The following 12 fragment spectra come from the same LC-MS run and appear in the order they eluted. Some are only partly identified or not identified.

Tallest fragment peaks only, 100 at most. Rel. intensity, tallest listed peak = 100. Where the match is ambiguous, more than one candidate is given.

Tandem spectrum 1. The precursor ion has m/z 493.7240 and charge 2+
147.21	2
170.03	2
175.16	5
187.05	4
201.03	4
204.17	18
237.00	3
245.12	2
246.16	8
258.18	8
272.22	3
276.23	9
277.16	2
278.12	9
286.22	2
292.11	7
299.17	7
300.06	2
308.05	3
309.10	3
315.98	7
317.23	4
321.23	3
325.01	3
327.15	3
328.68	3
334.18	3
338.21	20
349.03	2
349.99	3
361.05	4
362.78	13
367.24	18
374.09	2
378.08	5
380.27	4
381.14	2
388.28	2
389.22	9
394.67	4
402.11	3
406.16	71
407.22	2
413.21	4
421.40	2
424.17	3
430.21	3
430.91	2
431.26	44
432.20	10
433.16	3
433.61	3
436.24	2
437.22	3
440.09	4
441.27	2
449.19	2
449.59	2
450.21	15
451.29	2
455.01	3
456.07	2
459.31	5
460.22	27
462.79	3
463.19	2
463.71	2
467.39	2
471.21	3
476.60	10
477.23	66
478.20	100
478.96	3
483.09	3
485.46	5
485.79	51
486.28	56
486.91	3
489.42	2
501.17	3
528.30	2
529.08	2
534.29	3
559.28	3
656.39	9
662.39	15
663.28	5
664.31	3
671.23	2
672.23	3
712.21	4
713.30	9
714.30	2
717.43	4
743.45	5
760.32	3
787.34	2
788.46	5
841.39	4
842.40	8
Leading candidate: no peptide assigned

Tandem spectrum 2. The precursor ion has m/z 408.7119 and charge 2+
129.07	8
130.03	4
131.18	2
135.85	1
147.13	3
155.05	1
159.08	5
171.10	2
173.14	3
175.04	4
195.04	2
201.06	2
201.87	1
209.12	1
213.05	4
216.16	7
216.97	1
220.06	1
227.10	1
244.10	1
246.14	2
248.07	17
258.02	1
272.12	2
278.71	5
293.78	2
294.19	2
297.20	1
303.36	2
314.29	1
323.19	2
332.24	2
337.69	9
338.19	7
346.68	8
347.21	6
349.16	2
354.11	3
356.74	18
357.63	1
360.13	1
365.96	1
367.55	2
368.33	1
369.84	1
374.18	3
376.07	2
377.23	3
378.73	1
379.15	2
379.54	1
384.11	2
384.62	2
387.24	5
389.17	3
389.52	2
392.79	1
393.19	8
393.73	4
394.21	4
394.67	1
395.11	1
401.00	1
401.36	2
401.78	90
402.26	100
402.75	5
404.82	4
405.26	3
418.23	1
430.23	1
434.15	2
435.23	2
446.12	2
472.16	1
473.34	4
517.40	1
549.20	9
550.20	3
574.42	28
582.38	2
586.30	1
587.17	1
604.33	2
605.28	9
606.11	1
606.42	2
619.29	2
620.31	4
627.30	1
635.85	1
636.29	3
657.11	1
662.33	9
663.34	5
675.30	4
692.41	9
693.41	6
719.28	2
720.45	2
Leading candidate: no peptide assigned

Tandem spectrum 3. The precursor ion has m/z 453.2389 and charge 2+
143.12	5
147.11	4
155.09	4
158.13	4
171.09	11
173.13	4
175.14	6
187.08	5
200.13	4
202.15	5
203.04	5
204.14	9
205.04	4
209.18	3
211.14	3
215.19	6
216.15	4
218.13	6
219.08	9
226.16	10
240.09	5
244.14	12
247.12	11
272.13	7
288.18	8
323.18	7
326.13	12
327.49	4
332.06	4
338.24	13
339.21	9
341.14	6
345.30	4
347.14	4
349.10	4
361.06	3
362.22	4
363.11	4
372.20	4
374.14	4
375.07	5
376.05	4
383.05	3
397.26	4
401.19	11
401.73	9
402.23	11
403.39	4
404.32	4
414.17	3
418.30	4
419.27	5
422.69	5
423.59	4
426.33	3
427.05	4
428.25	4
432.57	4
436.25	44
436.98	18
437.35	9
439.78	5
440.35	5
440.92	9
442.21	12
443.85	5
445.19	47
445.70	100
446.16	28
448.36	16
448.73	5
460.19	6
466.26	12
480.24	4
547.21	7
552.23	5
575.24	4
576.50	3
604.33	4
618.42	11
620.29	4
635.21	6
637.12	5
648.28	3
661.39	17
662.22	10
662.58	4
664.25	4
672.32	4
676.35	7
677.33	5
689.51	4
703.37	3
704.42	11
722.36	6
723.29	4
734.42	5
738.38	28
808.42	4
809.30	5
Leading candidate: unidentified

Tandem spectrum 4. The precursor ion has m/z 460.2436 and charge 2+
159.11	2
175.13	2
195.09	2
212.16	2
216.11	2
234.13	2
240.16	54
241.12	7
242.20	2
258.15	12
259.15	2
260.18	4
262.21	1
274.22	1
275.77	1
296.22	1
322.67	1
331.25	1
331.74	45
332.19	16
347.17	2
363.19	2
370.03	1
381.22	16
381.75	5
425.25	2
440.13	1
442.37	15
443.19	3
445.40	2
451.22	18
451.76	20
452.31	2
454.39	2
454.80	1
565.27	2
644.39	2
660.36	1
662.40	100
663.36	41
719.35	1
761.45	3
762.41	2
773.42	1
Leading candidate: unknown

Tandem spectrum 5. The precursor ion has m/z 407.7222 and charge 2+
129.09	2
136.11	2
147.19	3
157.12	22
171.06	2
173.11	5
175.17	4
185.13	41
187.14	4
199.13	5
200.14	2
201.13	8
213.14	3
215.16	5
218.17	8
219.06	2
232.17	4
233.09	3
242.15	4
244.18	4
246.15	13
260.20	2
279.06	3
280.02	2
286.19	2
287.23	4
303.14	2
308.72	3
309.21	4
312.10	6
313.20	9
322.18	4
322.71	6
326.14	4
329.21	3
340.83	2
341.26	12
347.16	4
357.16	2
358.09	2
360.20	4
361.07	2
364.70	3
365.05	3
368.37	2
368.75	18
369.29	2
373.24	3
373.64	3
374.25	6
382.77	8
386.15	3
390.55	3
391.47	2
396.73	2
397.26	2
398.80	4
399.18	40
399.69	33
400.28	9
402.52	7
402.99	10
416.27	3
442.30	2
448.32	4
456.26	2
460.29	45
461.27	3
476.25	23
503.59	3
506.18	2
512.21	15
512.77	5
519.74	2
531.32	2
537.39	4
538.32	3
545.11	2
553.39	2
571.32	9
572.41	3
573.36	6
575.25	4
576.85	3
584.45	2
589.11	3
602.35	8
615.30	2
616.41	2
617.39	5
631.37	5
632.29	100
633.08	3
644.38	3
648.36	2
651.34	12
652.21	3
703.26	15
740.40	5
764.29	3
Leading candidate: (pyro)-QAESLRK (0.70) or DPVERAK (0.05) or none of these (0.25)
Different peptides fit this precursor.
Fragment matches (first sequence): 147.19 [y1 +K] | 303.14 [y2 +R] | 416.27 [y3 +L] | 632.29 [y5 +ES] | 703.26 [y6 +A] | 312.10 [b3 +(pyro)-QAE] | 512.21 [b5 +SL] | 651.34 [b6-NH3] | 399.69 [parent-NH3++] | 652.21 [b6-NH3 iso1]

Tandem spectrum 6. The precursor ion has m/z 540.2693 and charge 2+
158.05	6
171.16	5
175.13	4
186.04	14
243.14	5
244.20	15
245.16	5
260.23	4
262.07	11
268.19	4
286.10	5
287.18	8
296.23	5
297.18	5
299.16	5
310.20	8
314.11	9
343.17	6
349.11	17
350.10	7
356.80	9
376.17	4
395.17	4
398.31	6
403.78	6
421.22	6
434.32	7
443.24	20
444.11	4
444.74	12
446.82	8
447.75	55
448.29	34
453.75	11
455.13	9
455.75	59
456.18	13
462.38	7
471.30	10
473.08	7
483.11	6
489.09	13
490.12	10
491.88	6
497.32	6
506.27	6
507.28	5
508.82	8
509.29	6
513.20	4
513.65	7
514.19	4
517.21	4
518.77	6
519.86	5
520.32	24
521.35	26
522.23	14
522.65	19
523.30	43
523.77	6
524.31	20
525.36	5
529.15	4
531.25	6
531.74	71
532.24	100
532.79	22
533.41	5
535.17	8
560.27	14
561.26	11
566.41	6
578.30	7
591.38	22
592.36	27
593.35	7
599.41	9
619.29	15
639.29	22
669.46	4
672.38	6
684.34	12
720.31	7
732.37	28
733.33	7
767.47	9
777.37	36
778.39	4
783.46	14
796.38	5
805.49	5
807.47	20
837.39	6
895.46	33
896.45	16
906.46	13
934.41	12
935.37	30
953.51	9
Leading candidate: no peptide assigned

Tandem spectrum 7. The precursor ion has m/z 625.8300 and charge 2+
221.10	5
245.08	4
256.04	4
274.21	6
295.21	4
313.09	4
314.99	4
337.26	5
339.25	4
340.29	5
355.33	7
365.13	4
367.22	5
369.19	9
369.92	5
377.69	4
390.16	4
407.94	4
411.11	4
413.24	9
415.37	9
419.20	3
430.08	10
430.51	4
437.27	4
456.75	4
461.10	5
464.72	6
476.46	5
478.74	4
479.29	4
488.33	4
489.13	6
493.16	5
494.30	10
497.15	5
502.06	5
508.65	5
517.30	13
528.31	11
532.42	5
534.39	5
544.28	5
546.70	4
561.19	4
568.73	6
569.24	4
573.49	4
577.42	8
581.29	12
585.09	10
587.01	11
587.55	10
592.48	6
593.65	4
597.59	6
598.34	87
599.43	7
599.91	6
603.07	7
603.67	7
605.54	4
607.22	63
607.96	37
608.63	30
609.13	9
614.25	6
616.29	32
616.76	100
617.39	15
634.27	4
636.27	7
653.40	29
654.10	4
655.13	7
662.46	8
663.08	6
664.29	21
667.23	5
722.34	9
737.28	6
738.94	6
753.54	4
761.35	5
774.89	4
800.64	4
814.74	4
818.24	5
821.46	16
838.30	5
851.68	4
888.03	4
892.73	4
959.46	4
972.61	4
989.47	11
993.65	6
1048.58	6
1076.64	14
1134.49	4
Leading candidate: (pyro)-QASLNRPAPASR (0.75) or none of these (0.25)
Fragment matches: 430.08 [y4] | 598.34 [y6 +PA] | 497.15 [b5] | 653.40 [b6 +R] | 821.46 [b8 +PA] | 989.47 [b10 +PA] | 1076.64 [b11 +S] | 413.24 [y4-NH3] | 581.29 [y6-NH3] | 365.13 [b4-H2O] | 479.29 [b5-H2O] | 636.27 [b6-NH3] | 972.61 [b10-NH3] | 722.34 [a7] | 616.76 [parent-H2O++] | 599.43 [y6 iso1]

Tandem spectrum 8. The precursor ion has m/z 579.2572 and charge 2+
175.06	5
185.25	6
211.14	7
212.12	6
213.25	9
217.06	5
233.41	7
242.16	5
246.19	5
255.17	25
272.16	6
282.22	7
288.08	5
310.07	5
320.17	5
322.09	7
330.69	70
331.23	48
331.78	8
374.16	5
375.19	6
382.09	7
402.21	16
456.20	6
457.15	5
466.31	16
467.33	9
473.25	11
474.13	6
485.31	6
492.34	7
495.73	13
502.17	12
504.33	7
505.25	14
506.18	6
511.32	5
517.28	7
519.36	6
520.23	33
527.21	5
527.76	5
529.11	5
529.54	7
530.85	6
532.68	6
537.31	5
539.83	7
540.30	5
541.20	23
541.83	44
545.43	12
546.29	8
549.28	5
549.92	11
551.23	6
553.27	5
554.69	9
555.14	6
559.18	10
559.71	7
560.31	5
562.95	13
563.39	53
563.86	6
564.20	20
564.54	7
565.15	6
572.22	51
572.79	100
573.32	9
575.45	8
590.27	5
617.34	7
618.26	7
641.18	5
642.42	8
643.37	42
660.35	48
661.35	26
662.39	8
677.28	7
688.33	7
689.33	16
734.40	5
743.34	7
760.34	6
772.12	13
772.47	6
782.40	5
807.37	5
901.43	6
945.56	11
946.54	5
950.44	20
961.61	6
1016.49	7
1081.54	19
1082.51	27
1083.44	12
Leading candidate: unidentified

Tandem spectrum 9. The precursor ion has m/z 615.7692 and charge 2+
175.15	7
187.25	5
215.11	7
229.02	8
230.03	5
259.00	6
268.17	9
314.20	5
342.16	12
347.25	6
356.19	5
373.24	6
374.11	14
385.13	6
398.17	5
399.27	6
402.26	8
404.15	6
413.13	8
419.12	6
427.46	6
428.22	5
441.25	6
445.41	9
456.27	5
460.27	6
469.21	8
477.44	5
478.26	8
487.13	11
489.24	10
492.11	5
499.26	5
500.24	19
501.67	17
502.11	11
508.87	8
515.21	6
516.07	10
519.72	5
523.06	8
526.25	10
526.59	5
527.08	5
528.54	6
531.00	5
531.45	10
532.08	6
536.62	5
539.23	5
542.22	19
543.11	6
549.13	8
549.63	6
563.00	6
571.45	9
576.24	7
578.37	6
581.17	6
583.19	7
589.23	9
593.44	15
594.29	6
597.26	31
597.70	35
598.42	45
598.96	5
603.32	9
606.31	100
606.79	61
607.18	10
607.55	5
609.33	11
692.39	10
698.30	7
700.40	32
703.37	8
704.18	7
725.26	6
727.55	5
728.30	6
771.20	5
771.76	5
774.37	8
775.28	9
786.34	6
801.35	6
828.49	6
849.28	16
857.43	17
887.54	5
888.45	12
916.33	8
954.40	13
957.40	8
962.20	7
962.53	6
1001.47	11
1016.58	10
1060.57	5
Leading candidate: WSGRPSDAPEE (0.85) or none of these (0.15)
Fragment matches: 374.11 [y3 +PEE] | 957.40 [y9] | 487.13 [b4] | 786.34 [b7 +PSD] | 857.43 [b8 +A] | 954.40 [b9 +P] | 356.19 [y3-H2O] | 469.21 [b4-H2O] | 542.22 [y5-H2O or b10++] | 606.31 [parent-H2O++]

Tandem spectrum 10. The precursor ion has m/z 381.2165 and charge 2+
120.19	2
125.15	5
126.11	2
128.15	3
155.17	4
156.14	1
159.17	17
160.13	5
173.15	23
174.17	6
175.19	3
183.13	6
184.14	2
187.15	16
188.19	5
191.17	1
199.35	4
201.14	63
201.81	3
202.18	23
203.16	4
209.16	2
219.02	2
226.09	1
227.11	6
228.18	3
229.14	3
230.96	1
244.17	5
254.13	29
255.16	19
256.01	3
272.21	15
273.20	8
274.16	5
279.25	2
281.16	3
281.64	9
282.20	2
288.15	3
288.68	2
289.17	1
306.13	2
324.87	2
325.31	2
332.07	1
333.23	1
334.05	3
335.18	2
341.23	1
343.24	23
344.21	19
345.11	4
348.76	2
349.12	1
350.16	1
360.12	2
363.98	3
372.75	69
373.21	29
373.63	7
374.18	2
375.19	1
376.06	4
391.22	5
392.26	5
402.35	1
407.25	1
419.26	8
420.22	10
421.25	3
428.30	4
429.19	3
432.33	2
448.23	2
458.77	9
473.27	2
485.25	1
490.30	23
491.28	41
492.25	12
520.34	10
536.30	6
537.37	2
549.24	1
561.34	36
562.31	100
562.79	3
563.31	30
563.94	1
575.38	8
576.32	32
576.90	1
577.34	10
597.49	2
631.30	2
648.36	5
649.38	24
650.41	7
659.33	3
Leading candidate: LSAFAPR (0.75) or none of these (0.25)
Fragment matches: 175.19 [y1 +R] | 343.24 [y3 +AP] | 561.34 [y5 +AF] | 281.64 [y5++] | 648.36 [y6 +S] | 201.14 [b2 +LS] | 419.26 [b4 +AF] | 631.30 [y6-NH3] | 183.13 [b2-H2O] | 254.13 [b3-H2O] | 173.15 [a2] | 244.17 [a3] | 272.21 [y2 or b3] | 490.30 [y4 or b5]

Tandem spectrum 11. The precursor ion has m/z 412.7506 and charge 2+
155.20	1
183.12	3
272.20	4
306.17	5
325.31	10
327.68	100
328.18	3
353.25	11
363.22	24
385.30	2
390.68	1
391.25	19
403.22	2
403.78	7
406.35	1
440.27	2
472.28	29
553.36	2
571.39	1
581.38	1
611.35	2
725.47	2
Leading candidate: PTLQLPR (0.30) or AAPSLLPR (0.05) or none of these (0.65)
Different peptides fit this precursor.
Fragment matches (first sequence): 272.20 [y2 +PR] | 385.30 [y3 +L] | 440.27 [b4] | 553.36 [b5 +L] | 403.78 [parent-H2O++]

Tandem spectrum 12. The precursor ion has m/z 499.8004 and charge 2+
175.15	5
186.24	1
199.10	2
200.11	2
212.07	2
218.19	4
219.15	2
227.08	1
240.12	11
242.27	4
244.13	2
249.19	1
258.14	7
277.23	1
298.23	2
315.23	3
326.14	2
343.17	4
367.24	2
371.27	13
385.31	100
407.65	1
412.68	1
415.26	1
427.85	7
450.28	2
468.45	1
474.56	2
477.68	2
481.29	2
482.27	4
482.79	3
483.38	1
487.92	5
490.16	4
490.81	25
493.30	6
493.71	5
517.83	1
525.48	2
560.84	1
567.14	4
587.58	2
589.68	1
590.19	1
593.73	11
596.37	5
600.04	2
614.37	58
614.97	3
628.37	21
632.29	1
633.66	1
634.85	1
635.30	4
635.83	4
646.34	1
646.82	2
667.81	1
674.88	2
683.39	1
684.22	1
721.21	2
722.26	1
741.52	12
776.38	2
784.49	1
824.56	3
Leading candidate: GSILKDPLR (0.85) or none of these (0.15)
Fragment matches: 175.15 [y1 +R] | 385.31 [y3 +PL] | 628.37 [y5 +KD] | 741.52 [y6 +L] | 427.85 [y7++ +I] | 258.14 [b3 +GSI] | 371.27 [b4 +L] | 614.37 [b6 +KD] | 824.56 [b8 +PL] | 240.12 [b3-H2O] | 481.29 [b5-H2O] | 596.37 [b6-H2O] | 490.81 [parent-H2O++]

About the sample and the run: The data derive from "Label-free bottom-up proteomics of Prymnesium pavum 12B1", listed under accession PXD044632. The sample originates from Prymnesium parvum. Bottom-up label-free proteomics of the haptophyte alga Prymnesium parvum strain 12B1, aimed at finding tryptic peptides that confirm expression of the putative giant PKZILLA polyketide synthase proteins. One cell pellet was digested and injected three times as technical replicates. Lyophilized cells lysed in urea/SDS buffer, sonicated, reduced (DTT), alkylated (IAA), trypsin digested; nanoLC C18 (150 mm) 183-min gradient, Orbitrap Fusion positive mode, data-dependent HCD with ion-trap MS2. Conditions of this sample: strain: 12B1; material: lyophilized cell pellet; extract: tryptic peptides (urea/SDS lysate). The proteins underwent trypsin digestion. The peptide ions were fragmented by CID; the mass spectrometer was Orbitrap Fusion. Fragment masses are of low resolution, good to about 0.5 m/z.